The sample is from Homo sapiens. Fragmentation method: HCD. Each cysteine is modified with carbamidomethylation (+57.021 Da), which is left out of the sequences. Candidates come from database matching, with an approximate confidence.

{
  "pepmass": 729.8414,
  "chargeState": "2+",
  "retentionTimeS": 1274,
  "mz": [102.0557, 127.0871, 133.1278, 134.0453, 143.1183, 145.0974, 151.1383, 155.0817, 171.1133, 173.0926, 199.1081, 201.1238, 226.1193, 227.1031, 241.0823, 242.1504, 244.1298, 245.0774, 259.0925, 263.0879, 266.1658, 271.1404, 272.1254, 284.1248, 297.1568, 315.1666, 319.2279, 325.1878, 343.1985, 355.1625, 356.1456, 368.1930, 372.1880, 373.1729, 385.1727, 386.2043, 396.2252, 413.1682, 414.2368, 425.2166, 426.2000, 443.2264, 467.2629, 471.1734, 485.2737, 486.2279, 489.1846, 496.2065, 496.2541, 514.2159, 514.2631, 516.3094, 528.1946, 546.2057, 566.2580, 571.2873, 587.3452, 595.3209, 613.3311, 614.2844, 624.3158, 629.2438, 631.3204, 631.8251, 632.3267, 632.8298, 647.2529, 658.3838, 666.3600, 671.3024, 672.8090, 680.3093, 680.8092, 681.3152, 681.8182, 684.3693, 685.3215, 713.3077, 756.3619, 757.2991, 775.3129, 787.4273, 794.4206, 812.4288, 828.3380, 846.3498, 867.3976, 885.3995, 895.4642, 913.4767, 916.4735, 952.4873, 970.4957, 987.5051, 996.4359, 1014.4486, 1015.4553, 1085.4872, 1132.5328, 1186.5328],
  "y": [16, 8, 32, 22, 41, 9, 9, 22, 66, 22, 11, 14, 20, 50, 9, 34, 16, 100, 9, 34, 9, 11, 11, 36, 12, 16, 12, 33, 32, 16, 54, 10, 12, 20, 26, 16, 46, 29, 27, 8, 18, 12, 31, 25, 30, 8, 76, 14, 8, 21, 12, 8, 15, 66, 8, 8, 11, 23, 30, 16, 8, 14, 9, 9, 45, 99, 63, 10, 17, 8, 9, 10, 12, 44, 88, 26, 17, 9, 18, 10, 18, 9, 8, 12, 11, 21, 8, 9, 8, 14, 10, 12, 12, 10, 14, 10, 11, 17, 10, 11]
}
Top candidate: AVATAAQAQTGPEED
Assignment confidence: 0.99
Modified residues: none
Mass error: +3.3 ppm
Share of listed intensity explained: 62%
Backbone bonds with an ion: 12 of 14
Source protein: Treacle protein (TCOF1, Q13428)
Neutral mass: 1457.668 Da
Peak identities:
- 102.0557: immonium E
- 127.0871: GP-CO internal
- 134.0453: y1
- 143.1183: a2
- 145.0974: AT-CO internal
- 155.0817: GP internal
- 171.1133: b2
- 173.0926: AT internal
- 199.1081: PE-CO internal
- 226.1193: ATA-H2O internal
- 227.1031: PE internal
- 241.0823: EE-H2O internal
- 242.1504: b3
- 244.1298: ATA internal
- 245.0774: y2-H2O
- 259.0925: EE internal
- 263.0879: y2
- 271.1404: AAQ internal
- 284.1248: GPE internal
- 315.1666: ATAA internal
- 325.1878: b4-H2O
- 343.1985: b4
- 356.1456: PEE internal
- 372.1880: TAAQ internal
- 385.1727: TGPE internal
- 396.2252: b5-H2O
- 413.1682: GPEE internal
- 414.2368: b5
- 467.2629: b6-H2O
- 471.1734: y4-H2O
- 485.2737: b6
- 489.1846: y4
- 528.1946: y5-H2O
- 546.2057: y5
- 595.3209: b7-H2O
- 613.3311: b7
- 629.2438: y6-H2O
- 647.2529: y6
- 666.3600: b8-H2O
- 684.3693: b8
- 757.2991: y7-H2O
- 775.3129: y7
- 794.4206: b9-H2O
- 812.4288: b9
- 828.3380: y8-H2O
- 846.3498: y8
- 895.4642: b10-H2O
- 913.4767: b10
- 952.4873: b11-H2O
- 970.4957: b11